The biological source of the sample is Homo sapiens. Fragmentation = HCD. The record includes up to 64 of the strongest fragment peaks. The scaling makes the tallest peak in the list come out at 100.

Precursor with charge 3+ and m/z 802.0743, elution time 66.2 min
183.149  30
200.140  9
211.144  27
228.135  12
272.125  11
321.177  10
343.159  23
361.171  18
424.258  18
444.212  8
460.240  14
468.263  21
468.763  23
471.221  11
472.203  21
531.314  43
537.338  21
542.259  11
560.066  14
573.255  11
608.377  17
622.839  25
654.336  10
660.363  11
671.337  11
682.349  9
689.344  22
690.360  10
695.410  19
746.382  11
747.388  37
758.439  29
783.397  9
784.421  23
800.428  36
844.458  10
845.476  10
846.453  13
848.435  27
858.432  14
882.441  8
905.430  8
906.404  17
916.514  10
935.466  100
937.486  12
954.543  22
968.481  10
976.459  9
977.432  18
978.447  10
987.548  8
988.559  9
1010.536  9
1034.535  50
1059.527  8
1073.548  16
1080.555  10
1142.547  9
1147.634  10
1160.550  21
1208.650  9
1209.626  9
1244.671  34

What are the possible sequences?
STTAVQTPTSGEPLVSTSEPLSSK
How sure: almost certain, 99%

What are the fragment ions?
  321.177 y3
  531.314 y5
  747.388 y7
  848.435 y8
  935.466 y9
  1034.535 y10
  1244.671 y12
  622.839 y12++
  858.432 y17++
  361.171 b4
  460.240 b5
  689.344 b7
  1160.550 b12
  272.125 b3-H2O
  343.159 b4-H2O
  671.337 b7-H2O
  183.149 int. PL-CO
  200.140 int. VQ-CO
  211.144 int. PL
  228.135 int. VQ
  472.203 int. PTSGE

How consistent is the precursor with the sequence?
We calculate m/z 802.0745, so the error is -0.3 ppm.